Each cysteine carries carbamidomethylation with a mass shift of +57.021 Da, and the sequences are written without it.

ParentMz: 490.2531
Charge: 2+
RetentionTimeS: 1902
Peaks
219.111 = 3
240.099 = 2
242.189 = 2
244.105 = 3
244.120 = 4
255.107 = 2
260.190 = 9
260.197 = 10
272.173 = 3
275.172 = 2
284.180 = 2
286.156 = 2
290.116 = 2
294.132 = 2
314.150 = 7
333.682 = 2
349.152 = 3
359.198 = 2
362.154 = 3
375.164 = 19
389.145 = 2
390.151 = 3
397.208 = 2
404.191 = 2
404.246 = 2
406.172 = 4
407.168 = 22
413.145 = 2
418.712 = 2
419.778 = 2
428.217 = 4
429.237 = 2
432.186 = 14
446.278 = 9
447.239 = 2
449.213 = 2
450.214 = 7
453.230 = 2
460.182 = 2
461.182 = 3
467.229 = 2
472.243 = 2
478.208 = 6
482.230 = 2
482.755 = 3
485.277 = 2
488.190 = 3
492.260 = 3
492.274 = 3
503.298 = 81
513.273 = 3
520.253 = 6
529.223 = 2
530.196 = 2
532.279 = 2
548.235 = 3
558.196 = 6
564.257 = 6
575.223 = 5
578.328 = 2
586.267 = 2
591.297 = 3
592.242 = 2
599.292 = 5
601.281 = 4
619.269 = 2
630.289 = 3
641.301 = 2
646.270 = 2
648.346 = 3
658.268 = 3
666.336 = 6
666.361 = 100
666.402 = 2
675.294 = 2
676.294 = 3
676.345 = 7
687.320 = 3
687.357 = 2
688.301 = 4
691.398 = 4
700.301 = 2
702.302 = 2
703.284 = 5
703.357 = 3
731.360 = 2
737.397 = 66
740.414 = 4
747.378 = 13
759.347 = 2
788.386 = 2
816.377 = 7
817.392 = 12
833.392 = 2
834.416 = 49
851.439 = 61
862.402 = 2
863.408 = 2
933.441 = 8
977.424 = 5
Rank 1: GANAYGWLK 0.99
PTMs: none; Calculated monoisotopic mass: 978.4923 Da; Explained intensity: 61%; Cleavages seen: 7 of 8; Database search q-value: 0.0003; Protein: Peptide chain release factor 2 (prfB, B8GWM3); Observed mass: 978.492 Da; Order not fixed by the main ion series: G1-A2
Matched peaks:
* 260.197 = y2
* 314.150 = b4
* 333.682 = y5^2+
* 349.152 = NAY internal
* 406.172 = NAYG internal
* 407.168 = YGW internal
* 446.278 = y3
* 453.230 = y8-NH3^2+
* 460.182 = b5-NH3
* 478.208 = AYGW internal
* 503.298 = y4
* 520.253 = YGWL internal
* 666.361 = y5
* 702.302 = b7-H2O
* 703.284 = b7-NH3
* 737.397 = y6
* 816.377 = b8-NH3
* 833.392 = b8
* 834.416 = y7-NH3
* 851.439 = y7

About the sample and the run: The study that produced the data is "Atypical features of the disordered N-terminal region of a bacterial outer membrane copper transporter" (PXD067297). Sample: Caulobacter vibrioides NA1000. Conditions of this sample: strain: NA1000; medium: PYE. The sample was digested using trypsin. What were the spectra measured on? timsTOF Pro.